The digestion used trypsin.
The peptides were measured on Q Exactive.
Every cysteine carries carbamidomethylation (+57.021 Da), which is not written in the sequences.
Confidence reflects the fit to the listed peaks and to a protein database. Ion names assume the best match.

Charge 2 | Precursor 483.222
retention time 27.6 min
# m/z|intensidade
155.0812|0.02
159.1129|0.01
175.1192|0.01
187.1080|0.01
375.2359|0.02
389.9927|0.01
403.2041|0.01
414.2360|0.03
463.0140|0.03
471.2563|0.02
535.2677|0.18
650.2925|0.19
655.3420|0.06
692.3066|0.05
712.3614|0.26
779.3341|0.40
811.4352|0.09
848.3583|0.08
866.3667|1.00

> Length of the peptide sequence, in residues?
A total of 8 residues.

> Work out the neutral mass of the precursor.
964.429 Da, found by subtracting 1.00728 from the m/z and multiplying the difference by 2.

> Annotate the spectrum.
175.1192 = y1; 375.2359 = y3; 535.2677 = y4; 650.2925 = y5; 779.3341 = y6; 866.3667 = y7; 187.1080 = b2; 848.3583 = y7-H2O; 159.1129 = a2

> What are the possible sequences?
VSEDCSIR (very strong)